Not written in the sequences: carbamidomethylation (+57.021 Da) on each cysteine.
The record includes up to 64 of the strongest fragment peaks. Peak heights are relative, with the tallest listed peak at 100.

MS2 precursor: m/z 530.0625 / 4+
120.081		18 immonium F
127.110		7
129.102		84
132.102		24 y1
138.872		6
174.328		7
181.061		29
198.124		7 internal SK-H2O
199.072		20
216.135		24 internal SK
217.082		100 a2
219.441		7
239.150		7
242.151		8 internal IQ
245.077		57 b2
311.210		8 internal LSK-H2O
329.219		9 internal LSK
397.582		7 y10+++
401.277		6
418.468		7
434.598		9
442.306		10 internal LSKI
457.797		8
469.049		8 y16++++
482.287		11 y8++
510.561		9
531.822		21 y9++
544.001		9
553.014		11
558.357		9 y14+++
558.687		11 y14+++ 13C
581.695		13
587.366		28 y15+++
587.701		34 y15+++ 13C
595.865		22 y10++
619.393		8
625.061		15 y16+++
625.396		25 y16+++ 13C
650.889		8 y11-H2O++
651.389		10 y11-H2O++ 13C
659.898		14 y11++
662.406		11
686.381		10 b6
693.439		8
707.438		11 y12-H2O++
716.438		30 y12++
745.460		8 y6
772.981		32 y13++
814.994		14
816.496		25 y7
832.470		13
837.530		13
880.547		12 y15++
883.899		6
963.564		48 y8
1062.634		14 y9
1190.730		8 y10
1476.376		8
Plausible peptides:
1) DELSKIIQKVFASRKELL 99%
Molecular formula: C96H165N25O28 | Precursor mass error: -2.2 ppm | Matched intensity: 68% | Bond coverage: 12 of 17 | Observed mass: 2116.221 Da | Peptide ends: one end was not made by the enzyme | Order taken from the database: D1-E2, S13-L17

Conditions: Proteins were subjected to digestion with Asp-N. Which instrument and fragmentation? Orbitrap Exploris 480 and HCD.